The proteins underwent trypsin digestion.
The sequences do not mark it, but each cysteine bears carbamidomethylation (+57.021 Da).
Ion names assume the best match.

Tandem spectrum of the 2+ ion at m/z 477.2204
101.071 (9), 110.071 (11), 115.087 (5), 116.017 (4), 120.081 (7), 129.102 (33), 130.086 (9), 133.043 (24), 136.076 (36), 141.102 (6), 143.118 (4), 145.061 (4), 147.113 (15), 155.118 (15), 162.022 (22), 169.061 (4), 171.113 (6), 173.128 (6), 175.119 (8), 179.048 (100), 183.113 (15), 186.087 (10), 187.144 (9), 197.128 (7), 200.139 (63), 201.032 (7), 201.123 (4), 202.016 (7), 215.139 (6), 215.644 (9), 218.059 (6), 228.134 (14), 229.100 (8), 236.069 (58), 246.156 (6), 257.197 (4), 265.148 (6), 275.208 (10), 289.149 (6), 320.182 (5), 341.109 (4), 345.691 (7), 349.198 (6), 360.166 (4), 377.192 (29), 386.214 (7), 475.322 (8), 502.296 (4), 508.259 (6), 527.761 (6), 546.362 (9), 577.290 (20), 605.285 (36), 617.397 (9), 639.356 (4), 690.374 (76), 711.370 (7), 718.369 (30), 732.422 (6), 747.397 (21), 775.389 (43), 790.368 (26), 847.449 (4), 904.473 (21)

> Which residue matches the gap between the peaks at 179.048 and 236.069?
The residue mass of glycine (G) is 57.021, which matches the gap of 57.021.

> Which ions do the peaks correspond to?
ion	m/z
y(1)+ +C	179.05
y(2)+ +G	236.07
y(7)+	790.37
b(3)+ +YGR	377.19
b(5)+ +PM	605.29
b(6)+ +L	718.37
b(7)+ +G	775.39
y(2)-H2O+	218.06
b(3)-NH3+	360.17
a(3)+	349.20
a(5)+	577.29
a(6)+	690.37
a(7)+	747.40
C(cam) immonium	133.04
Y immonium	136.08

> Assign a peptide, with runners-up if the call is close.
YGRPMLGC [0.98]